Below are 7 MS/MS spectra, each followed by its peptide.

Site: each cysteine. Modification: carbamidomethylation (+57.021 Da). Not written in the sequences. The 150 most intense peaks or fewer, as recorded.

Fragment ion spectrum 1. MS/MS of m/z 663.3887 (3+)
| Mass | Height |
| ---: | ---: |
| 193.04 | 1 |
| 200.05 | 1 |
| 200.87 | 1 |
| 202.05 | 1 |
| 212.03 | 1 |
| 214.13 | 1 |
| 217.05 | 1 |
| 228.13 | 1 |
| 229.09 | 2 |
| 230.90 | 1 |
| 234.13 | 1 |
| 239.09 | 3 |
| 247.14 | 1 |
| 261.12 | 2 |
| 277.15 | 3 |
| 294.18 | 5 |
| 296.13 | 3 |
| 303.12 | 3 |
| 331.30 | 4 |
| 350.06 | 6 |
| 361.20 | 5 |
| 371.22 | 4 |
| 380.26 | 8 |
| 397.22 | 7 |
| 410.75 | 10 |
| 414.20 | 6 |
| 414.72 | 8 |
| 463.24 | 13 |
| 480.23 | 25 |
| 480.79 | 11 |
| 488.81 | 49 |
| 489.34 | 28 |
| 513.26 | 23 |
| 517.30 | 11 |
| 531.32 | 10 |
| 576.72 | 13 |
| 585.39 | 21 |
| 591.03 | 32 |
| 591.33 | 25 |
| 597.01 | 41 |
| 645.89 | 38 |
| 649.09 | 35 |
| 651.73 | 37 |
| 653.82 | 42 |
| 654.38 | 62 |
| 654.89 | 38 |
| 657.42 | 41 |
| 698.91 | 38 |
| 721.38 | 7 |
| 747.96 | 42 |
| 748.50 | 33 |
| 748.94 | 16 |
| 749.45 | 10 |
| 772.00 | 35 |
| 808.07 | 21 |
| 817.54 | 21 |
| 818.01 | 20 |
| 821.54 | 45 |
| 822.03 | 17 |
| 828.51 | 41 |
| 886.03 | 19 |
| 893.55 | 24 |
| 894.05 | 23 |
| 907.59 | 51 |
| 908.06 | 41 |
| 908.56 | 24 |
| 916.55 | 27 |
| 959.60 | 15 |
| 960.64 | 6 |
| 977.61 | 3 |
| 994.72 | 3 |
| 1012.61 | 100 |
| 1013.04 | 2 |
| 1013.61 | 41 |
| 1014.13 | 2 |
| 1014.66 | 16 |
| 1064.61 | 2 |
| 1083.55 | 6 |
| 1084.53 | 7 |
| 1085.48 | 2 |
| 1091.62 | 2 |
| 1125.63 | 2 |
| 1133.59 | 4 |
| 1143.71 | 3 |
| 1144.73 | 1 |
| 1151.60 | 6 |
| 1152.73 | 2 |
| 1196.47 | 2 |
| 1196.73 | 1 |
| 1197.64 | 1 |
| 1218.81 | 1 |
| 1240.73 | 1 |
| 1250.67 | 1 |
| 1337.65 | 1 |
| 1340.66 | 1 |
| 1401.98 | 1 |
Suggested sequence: LSHRVGAVRPSPTLAVTAR
ID confidence: 99%
Formula: C86H150N30O24; Protein match: Aminotransferase (BAE27_15645, A0A1E7Z0V2); Protein positions: 5-23; Species: Acidithiobacillus caldus; Precursor neutral mass: 1987.144 Da
Annotation: y2-17 at 229.09, b7^2+ at 361.20, b8^2+ at 410.75, y8^2+ at 414.72, b9-18^2+ or b9-17^2+ at 480.23, b9^2+ at 488.81, y5 at 517.30, y17^3+ at 597.01, prec-18^3+ at 657.42, b7 at 721.38, y15^2+ at 747.96, b15^2+ at 772.00, b16^2+ at 821.54, y8 at 828.51, b18^2+ at 907.59, b9-17 at 959.60, b9-17 M+1 at 960.64, y10 at 1012.61, b11-17 at 1143.71, b11-17 M+1 at 1144.73, y11-17 at 1151.60, y11-17 M+1 at 1152.73

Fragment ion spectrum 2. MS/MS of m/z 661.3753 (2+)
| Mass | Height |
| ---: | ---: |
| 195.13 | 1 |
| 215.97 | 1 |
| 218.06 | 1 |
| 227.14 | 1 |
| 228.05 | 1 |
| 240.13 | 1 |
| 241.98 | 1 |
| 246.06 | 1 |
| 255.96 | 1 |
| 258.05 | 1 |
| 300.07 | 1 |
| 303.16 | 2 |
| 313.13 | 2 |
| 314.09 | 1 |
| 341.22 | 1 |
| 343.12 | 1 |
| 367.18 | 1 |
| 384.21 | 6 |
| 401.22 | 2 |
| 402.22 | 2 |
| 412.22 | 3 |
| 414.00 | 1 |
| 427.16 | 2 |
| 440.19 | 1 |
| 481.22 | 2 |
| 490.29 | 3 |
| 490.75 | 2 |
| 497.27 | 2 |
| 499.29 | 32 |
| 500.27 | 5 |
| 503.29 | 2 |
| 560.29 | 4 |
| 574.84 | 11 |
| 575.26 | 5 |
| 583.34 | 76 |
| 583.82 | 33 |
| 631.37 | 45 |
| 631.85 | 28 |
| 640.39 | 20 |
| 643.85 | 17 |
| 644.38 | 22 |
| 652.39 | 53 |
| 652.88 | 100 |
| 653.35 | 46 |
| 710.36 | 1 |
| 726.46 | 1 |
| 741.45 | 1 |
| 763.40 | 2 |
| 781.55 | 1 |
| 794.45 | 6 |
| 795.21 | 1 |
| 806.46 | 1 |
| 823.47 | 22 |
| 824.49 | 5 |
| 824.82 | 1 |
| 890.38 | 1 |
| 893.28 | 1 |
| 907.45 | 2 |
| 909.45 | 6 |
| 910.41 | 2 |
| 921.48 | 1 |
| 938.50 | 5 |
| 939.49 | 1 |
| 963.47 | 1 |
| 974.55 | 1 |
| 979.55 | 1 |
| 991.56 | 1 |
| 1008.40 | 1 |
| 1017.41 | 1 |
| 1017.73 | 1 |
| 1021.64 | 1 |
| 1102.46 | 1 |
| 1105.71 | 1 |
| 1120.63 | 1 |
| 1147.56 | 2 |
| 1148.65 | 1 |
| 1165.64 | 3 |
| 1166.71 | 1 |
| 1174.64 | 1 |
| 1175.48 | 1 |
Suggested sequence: NLRDLPNRPAR
ID confidence: 99%
Formula: C55H96N22O16; Protein match: Ribonuclease E (rne, A0A1E7YPE7); Protein positions: 503-513; Species: Acidithiobacillus caldus; Precursor neutral mass: 1320.736 Da
Annotation: b3 at 384.21, b8^2+ at 490.29, y4 or b4 at 499.29, prec-18^2+ at 652.39, y7 or b7 at 823.47, y8 at 938.50, y8 M+1 at 939.49

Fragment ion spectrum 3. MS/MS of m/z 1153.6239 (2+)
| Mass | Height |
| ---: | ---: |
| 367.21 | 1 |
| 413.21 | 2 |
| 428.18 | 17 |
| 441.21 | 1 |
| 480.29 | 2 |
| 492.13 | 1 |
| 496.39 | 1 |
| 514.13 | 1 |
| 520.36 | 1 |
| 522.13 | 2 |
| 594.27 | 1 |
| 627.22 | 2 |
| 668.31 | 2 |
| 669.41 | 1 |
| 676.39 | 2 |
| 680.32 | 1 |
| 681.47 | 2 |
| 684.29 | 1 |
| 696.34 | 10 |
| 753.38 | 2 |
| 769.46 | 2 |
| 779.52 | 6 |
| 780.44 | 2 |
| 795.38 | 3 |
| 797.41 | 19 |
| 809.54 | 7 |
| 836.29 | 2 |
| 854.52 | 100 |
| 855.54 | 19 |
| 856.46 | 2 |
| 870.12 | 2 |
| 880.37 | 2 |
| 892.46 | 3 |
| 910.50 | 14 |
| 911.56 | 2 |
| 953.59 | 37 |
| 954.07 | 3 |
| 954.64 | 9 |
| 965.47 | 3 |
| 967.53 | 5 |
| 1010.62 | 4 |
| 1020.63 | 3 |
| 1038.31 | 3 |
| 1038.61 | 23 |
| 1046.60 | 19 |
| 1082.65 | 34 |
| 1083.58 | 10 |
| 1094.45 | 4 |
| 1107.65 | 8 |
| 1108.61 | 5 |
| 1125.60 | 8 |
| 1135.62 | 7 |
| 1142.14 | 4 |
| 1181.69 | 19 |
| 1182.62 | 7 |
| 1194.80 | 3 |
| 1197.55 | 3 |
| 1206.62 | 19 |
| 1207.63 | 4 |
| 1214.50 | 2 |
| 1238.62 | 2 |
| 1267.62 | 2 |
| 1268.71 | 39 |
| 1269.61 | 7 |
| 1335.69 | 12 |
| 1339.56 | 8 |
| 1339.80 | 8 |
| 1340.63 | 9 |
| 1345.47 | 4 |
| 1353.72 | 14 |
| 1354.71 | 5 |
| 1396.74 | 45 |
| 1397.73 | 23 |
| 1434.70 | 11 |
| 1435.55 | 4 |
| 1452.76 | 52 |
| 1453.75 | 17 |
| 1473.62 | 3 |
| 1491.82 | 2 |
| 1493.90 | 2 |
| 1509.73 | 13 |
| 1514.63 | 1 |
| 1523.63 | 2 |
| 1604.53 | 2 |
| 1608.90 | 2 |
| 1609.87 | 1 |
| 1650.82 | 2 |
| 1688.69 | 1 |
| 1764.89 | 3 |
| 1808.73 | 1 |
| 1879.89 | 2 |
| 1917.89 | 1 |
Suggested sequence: ITPWEAVLGASVEVPTLDGPVR
ID confidence: 99%
Formula: C105H168N26O32; Protein match: Cytochrome C biogenesis protein (BAE27_14850, A0A1E7YIX7); Protein positions: 226-247; Species: Acidithiobacillus caldus; Precursor neutral mass: 2305.233 Da
Annotation: y4 at 428.18, b4-18 at 480.29, b6-18 at 680.32, b7-18 at 779.52, b7 at 797.41, y8 at 854.52, y8 M+1 at 855.54, b8-18 at 892.46, b8 at 910.50, b8 M+1 at 911.56, y9 at 953.59, b9 at 967.53, a10 at 1010.62, b10-18 at 1020.63, b10 at 1038.61, y20^2+ at 1046.60, y10 at 1082.65, y10 M+1 at 1083.58, b11-18 at 1107.65, b11 at 1125.60, y11 at 1181.69, y11 M+1 at 1182.62, b12-18 at 1206.62, b12-18 M+1 at 1207.63, y12 at 1268.71, y12 M+1 at 1269.61, b13-18 at 1335.69, y13 at 1339.80, b13 at 1353.72, b13 M+1 at 1354.71, y14 at 1396.74, y14 M+1 at 1397.73, b14-18 at 1434.70, b14-18 M+1 at 1435.55, b14 at 1452.76, b14 M+1 at 1453.75, y15 at 1509.73, y16 at 1608.90, y16 M+1 at 1609.87, b16 at 1650.82

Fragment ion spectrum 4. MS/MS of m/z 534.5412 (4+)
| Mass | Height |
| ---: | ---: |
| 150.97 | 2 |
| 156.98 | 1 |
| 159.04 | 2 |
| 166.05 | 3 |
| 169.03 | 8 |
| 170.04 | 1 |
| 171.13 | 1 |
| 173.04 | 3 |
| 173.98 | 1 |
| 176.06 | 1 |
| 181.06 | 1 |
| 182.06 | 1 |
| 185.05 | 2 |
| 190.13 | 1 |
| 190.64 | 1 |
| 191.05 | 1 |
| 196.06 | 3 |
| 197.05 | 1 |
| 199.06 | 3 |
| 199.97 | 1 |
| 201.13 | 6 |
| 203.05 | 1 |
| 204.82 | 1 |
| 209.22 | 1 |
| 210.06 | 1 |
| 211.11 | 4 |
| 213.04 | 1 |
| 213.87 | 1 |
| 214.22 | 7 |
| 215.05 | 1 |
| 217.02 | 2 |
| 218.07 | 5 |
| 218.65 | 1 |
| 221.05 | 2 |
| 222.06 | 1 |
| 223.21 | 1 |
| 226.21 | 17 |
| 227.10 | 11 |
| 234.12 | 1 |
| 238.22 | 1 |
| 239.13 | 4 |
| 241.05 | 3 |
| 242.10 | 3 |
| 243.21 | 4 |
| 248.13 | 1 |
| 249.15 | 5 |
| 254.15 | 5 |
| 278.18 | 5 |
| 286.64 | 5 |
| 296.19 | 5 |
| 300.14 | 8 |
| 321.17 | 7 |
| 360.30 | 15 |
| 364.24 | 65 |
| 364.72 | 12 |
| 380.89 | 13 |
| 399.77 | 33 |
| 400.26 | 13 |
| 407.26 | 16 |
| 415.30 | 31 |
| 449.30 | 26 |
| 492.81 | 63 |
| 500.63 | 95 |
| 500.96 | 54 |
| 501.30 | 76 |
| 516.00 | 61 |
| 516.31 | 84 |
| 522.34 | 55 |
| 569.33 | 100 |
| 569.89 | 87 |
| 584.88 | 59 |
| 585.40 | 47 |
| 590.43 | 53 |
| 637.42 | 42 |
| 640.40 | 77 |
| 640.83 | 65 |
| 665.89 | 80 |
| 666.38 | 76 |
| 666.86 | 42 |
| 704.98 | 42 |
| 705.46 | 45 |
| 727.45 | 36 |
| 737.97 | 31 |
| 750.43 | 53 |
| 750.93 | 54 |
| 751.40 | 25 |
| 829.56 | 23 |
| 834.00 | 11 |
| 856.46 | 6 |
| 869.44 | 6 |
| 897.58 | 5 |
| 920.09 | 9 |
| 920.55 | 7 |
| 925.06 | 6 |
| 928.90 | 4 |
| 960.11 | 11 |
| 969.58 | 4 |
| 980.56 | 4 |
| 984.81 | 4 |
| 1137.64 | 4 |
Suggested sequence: TRKWPEVTPALEHMVAAAK
ID confidence: 99%
Formula: C96H155N27O26S; Protein match: 5-methyltetrahydropteroyltriglutamate--homocysteine methyltransferase (metE, A0A1E7YXM6); Protein positions: 759-777; Species: Acidithiobacillus caldus; Precursor neutral mass: 2134.136 Da
Annotation: y2-17 at 201.13, y2 at 218.07, b2-17 at 241.05, y4 at 360.30, y7^2+ at 364.24, b6^2+ at 399.77, b7^2+ at 449.30, y15^3+ at 522.34, y11^2+ at 569.33, y6 at 590.43, b11^2+ at 640.40, b12^2+ at 704.98, y7 at 727.45, y8 at 856.46, b7 at 897.58, y9 at 969.58, b8-18 at 980.56, y11 at 1137.64

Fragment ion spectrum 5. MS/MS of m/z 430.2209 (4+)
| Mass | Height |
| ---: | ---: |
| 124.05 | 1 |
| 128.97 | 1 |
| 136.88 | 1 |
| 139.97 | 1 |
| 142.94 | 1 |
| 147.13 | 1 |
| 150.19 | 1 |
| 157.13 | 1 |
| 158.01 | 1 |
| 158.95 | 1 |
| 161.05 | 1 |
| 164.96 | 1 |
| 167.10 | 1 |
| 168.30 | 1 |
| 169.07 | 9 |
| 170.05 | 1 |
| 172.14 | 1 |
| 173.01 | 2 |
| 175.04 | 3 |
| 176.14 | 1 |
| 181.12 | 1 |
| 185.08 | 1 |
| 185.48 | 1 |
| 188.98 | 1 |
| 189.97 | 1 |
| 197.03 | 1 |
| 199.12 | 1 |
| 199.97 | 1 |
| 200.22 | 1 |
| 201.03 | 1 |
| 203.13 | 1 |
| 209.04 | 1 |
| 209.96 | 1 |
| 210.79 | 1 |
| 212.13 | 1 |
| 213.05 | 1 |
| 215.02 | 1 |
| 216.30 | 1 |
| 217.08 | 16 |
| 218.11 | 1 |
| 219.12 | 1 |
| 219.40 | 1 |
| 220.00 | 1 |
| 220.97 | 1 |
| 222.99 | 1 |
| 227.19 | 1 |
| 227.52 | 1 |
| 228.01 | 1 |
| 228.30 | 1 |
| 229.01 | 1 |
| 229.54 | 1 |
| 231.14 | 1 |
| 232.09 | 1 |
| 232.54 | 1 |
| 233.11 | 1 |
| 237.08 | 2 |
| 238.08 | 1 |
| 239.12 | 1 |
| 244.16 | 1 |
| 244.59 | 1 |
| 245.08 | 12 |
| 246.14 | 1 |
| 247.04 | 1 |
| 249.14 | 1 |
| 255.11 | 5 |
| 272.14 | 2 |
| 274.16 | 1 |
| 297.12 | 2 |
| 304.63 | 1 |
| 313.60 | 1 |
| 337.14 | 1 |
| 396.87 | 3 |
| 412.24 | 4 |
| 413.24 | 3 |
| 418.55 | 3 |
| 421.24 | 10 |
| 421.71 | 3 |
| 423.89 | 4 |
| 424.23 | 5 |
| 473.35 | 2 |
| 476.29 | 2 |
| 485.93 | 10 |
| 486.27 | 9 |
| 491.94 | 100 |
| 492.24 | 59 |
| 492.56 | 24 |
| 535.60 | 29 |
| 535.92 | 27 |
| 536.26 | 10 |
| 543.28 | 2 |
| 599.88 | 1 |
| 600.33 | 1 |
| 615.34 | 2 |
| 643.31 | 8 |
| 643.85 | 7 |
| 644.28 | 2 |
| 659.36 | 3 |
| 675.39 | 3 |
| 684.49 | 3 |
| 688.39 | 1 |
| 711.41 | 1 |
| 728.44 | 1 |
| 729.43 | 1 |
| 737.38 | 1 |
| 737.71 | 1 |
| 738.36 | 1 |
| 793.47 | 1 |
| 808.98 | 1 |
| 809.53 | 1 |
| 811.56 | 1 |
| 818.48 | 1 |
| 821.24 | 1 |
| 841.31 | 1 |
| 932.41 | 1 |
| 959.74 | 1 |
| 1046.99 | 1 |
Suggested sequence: IMGMSLAHGGHLTHGAK
ID confidence: 99%
Formula: C73H120N24O20S2; Precursor neutral mass: 1716.854 Da
Annotation: a2 or b4^2+ at 217.08, b2 at 245.08, y4 at 412.24, b8^2+ at 421.24, y15-18^3+ at 485.93, y15^3+ at 491.94, y16^3+ at 535.60, y11^2+ at 543.28, y13^2+ at 643.31

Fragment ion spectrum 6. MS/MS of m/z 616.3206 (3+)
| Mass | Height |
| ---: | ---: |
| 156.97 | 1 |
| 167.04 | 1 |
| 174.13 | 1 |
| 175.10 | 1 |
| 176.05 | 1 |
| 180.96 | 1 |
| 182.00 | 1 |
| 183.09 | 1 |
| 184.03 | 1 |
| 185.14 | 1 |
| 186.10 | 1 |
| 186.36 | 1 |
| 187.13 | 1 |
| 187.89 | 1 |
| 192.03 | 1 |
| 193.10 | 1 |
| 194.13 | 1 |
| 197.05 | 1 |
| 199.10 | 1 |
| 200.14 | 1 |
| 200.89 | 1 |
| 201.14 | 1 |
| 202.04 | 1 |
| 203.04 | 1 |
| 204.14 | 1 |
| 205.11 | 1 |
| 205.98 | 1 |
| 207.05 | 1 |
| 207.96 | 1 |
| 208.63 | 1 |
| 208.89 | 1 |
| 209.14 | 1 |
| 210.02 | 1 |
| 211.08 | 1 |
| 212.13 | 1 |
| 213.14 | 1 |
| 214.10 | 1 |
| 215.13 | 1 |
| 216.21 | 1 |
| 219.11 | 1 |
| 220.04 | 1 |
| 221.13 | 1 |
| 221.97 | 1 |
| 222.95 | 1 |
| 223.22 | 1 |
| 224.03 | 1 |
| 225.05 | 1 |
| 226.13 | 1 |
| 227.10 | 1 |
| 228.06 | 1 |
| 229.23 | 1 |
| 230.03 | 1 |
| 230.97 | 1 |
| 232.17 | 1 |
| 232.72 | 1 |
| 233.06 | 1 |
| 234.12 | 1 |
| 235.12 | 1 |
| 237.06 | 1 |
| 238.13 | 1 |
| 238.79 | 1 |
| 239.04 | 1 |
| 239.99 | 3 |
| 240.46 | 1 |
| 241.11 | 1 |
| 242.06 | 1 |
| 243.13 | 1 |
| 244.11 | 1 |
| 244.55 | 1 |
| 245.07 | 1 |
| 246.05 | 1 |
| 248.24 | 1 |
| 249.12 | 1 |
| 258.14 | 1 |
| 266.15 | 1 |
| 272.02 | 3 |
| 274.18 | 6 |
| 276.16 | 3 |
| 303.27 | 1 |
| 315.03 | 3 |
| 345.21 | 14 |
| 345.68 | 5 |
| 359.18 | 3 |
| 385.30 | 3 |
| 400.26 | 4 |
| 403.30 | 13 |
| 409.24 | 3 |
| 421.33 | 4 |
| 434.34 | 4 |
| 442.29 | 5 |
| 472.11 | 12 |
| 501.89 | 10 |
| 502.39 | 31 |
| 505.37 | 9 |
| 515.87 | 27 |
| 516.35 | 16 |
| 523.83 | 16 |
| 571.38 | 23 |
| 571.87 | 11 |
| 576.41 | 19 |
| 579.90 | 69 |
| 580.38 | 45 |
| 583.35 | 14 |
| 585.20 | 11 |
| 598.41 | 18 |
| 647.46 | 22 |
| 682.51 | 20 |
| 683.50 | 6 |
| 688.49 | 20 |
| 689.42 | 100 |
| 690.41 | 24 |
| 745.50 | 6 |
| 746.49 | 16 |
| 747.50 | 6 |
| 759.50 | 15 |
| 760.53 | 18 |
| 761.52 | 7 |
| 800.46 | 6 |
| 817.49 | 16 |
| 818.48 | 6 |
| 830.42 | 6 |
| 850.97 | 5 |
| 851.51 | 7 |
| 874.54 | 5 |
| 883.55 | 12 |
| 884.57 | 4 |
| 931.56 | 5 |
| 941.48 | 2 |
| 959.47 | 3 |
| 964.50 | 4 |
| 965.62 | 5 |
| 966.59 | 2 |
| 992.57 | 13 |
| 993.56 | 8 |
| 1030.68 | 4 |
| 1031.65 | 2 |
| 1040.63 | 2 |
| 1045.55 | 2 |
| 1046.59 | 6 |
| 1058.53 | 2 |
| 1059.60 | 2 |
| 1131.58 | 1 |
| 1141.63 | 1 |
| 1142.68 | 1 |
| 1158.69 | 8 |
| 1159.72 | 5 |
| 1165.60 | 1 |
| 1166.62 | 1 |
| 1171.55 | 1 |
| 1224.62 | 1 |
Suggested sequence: IREIAVSNFQPADMQK
ID confidence: 90%
Formula: C80H131N23O25S; Protein match: General stress protein (BAE27_04910, A0A1E7YVP4); Protein positions: 148-163; Species: Acidithiobacillus caldus; Precursor neutral mass: 1845.940 Da
Annotation: y6^2+ at 345.21, b7^2+ at 385.30, y7^2+ at 409.24, b8^2+ at 442.29, b9^2+ at 515.87, b10^2+ at 579.90, y10^2+ or b5 at 583.35, b6 at 682.51, b6 M+1 at 683.50, y6 at 689.42, y6 M+1 at 690.41, y7-17 at 800.46, y7 at 817.49, y7 M+1 at 818.48, b15^2+ at 850.97, b8 at 883.55, b8 M+1 at 884.57, y8 at 964.50, b9 at 1030.68, b9 M+1 at 1031.65, b10 at 1158.69, b10 M+1 at 1159.72

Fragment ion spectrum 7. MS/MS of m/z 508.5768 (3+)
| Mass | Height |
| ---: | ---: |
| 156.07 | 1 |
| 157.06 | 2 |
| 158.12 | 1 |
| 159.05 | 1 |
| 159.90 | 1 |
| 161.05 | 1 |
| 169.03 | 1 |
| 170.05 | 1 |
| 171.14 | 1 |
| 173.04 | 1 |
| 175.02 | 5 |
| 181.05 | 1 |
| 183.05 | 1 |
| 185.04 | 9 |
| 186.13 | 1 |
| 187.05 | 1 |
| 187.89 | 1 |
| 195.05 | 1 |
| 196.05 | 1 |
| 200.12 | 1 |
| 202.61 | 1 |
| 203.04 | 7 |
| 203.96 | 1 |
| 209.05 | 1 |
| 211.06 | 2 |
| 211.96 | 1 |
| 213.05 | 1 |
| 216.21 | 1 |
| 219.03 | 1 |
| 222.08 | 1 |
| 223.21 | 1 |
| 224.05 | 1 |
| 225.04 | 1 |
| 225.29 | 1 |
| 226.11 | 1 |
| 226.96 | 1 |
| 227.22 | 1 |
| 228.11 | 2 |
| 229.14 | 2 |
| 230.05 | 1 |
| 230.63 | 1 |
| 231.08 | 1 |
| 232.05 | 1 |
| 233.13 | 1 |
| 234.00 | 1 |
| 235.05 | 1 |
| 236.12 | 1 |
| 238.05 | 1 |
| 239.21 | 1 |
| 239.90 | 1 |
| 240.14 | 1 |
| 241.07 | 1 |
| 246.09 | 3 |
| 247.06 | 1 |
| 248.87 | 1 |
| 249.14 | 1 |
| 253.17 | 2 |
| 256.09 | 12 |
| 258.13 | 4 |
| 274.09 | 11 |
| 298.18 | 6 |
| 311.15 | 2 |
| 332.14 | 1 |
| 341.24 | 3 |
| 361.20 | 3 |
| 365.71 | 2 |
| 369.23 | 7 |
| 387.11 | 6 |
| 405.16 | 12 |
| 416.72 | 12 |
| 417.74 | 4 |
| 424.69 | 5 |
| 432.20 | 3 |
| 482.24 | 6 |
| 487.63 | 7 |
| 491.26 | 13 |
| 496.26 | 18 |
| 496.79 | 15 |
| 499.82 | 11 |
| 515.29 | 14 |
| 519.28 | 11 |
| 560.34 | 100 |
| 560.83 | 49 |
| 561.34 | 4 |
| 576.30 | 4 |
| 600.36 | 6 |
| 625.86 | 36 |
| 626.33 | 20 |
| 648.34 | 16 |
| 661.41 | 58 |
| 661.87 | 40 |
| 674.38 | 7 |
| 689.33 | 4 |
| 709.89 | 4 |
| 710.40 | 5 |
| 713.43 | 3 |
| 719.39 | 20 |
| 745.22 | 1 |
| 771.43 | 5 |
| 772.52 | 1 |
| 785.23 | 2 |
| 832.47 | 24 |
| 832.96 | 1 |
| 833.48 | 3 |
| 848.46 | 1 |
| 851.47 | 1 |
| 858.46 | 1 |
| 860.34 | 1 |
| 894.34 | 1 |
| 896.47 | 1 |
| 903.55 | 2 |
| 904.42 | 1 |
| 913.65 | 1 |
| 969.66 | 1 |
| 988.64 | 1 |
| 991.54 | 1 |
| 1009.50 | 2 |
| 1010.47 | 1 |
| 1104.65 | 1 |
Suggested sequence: DSAMPQHEIPAAEK
ID confidence: 90%
Formula: C64H102N18O23S; Protein match: Pilus assembly protein FimV (BAE27_00580, A0A1E7YR21); Protein positions: 695-708; Species: Acidithiobacillus caldus; Precursor neutral mass: 1522.709 Da
Annotation: a2 at 175.02, b2-18 at 185.04, b2 at 203.04, a3 at 246.09, b3-18 at 256.09, b3 at 274.09, b4-18 at 387.11, b4 at 405.16, b9-18^2+ at 496.26, y5 at 515.29, y10^2+ at 560.34, y11^2+ at 625.86, y12^2+ at 661.41, b13^2+ at 689.33

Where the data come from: Species: Acidithiobacillus caldus. Proteolytic enzyme: trypsin. Spectra from LTQ Orbitrap Elite. MS2 resolution: low (0.5 m/z tolerance).